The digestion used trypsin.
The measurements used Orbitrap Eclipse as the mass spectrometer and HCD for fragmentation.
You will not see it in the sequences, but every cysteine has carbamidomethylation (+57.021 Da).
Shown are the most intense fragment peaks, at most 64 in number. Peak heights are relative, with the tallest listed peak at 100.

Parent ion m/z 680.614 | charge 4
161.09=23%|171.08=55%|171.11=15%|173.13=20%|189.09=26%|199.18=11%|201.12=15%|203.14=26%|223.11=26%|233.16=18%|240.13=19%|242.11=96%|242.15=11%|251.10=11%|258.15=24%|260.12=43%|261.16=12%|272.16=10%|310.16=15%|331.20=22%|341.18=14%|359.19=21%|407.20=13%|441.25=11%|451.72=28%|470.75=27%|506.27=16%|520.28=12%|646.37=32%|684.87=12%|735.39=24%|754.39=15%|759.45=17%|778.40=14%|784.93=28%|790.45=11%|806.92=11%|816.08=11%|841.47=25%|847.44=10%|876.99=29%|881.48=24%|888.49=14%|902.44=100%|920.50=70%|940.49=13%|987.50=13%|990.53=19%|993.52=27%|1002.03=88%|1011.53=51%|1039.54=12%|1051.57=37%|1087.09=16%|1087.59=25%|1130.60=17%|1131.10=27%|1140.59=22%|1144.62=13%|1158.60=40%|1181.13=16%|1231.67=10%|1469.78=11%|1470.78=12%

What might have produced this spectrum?
  STAVTSAVYSALVTHQIAEAAKIMEK (very strong, 99%)

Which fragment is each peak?
- 161.09: a2
- 171.08: b2-18
- 171.11: internal-AV
- 173.13: internal-VT-28
- 189.09: b2
- 201.12: internal-VT
- 223.11: internal-YS-28
- 242.11: b3-18
- 242.15: internal-QI
- 251.10: internal-YS
- 258.15: y2-18
- 260.12: b3
- 272.16: internal-TAV
- 331.20: a4
- 341.18: b4-18
- 359.19: b4
- 407.20: y3
- 520.28: y4
- 684.87: y12^2
- 735.39: y13^2
- 784.93: y14^2
- 790.45: y7
- 841.47: y15^2
- 876.99: y16^2
- 920.50: y17^2
- 990.53: y9
- 993.52: y18-17^2
- 1002.03: y18^2
- 1051.57: y19^2
- 1087.09: y20^2
- 1087.59: y20^2 iso1
- 1130.60: y21^2
- 1131.10: y21^2 iso1
- 1181.13: y22^2
- 1231.67: y11
- 1469.78: y13
- 1470.78: y13 iso1

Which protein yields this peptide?
Leucine-rich PPR motif-containing protein, mitochondrial (bsf, Q9VJ86), residues 482 to 507.

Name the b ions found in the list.
b2, b3 and b4.

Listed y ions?
y3, y4, y7, y9, y11, y12, y13, y14, y15, y16, y17, y18, y19, y20, y21 and y22.

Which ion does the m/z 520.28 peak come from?
Peak m/z 520.28 -> y4: the last 4 residues (IMEK), charge 1+.